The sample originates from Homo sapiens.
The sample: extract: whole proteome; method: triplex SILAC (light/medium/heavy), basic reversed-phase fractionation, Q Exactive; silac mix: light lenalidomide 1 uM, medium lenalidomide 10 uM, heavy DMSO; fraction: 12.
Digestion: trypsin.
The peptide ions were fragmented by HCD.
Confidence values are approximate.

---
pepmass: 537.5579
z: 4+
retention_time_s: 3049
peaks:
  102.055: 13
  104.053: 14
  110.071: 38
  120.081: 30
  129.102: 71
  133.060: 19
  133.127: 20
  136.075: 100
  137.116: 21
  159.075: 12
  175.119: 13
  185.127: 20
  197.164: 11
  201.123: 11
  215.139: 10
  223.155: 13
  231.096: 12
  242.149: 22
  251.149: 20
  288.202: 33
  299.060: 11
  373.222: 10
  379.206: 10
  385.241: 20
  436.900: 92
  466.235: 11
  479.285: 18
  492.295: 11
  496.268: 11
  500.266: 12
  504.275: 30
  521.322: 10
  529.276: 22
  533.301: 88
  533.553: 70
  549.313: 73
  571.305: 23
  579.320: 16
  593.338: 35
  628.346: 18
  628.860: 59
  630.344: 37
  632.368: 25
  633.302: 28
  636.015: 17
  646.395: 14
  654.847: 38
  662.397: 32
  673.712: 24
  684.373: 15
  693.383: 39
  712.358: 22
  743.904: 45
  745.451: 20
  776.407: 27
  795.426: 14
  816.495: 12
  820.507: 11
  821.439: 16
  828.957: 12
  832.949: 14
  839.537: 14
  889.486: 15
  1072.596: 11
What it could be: {"KLQLIKDYREKVESELR": "99%"}
PTMs: none | Calculated mass: 2146.2110 Da | Mass error: -4.0 ppm | Organism: Homo sapiens | Observed mass: 2146.202 Da | Residues whose order the peaks leave open: Y8-E13, S14-E15
Marked peaks:
102.055: immonium E
136.075: immonium Y
175.119: y1
288.202: y2
436.900: y10 3+
504.275: y4
533.301: parent-NH3 4+
533.553: parent-NH3 4+ iso1
636.015: y15 3+
654.847: y10 2+
673.712: y16 3+
712.358: y11 2+
776.407: y12 2+
832.949: y13 2+
839.537: b7
889.486: y14 2+